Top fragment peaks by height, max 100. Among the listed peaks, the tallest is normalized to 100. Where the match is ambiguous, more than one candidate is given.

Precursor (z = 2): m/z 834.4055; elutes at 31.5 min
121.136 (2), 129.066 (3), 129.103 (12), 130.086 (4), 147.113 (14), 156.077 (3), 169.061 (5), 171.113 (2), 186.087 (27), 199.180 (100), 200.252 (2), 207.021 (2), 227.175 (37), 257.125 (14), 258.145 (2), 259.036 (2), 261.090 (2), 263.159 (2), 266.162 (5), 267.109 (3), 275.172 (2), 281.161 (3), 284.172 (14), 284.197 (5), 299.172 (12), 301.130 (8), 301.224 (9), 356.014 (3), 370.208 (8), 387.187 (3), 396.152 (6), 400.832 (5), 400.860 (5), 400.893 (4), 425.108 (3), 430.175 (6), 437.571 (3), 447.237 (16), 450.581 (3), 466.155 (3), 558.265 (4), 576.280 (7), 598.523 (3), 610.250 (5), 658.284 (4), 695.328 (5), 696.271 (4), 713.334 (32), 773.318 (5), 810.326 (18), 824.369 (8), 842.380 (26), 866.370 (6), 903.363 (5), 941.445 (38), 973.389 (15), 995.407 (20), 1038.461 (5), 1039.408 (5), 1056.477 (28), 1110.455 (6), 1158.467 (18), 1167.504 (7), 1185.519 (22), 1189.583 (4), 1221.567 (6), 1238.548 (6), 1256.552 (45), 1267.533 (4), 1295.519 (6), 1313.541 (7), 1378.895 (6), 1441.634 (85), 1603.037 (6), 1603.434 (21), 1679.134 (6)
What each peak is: y1-H2O = 129.103, y1-NH3 = 130.086, y1 = 147.113, IG internal = 171.113, GQ internal = 186.087, a2 = 199.180, b2 = 227.175, GQA internal = 257.125, y2-H2O = 266.162, EH internal = 267.109, y2 = 284.172, b3 = 284.197, IGQ internal = 299.172, YH internal = 301.130, IGQA internal = 370.208, EHE internal = 396.152, HEY internal = 430.175, y3 = 447.237, y4-H2O = 558.265, y4 = 576.280, y5-H2O = 695.328, y5 = 713.334, y6-H2O = 824.369, y6 = 842.380, y7 = 941.445, y8-H2O = 1038.461, y8 = 1056.477, y9-H2O = 1167.504, y9 = 1185.519, b11 = 1221.567, y10-H2O = 1238.548, y10 = 1256.552, y12 = 1441.634
ID: LIGQAEDVEHEYHK
Assignment confidence: very high
Modifications: none | Molecular formula: C73H110N20O25 | Calculated monoisotopic mass: 1666.7951 Da | Matched intensity: 72% | Bonds covered: 12 of 13 | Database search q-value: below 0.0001 | Observed mass: 1666.796 Da

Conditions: Sample organism: Schistosoma mansoni. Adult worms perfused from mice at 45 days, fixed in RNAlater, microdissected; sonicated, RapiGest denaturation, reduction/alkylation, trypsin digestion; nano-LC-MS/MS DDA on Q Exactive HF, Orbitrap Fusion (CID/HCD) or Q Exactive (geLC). Conditions of this sample: material: esophageal fragment; time: adult, 45 days after mouse infection. Proteolysis: trypsin.